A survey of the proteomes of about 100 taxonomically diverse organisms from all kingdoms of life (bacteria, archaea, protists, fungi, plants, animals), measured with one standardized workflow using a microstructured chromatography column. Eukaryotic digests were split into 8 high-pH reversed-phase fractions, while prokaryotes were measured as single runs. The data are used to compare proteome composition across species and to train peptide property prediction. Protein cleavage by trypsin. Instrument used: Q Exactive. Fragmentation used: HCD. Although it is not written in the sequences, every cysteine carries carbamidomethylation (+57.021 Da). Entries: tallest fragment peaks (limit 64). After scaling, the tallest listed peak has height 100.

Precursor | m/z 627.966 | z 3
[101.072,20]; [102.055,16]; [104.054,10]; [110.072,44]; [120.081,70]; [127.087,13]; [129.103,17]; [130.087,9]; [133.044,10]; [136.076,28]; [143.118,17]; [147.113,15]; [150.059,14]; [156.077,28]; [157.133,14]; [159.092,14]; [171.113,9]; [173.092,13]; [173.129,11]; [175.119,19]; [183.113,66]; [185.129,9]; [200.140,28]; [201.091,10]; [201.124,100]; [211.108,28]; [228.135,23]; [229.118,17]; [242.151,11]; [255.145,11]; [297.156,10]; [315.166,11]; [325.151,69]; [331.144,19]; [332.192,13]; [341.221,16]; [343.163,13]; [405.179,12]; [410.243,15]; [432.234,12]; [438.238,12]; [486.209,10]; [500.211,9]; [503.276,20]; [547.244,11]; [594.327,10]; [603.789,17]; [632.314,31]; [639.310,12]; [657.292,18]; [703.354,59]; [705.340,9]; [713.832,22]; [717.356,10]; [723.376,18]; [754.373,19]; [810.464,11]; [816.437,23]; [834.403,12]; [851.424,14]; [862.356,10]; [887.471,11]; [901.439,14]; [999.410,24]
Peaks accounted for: a2+ (201.124), Imm-F (120.081), b3-H2O+ (325.151), Imm-H (110.072), b2-H2O+ (211.108), y8+ (999.410), y12++ (713.832), Imm-Q (101.072), y3-H2O+ (331.144), y11++ (657.292), b2+ (229.118), int(NLL) (341.221), a1+ (102.055), y1+ (150.059), b3+ (343.163), b4-H2O+ (438.238), a3+ (315.166), y4+ (486.209), Imm-M (104.054), y7+ (862.356), y8++ (500.211)
Leading candidate: EVNLLNSIHDNFHQAM (prob. 0.99)
Modified residues: none | Explained intensity: 43% | Backbone bonds with an ion: 8 of 15 | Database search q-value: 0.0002 | Protein: Coiled-coil domain-containing protein 93 (CCDC93, Q5ZKI4) | Position in protein: 521-536 | Precursor neutral mass: 1880.876 Da | Termini: one end was not made by the enzyme | Order not fixed by the main ion series: E1-V2, N6-I8, D10-F12, H13-A15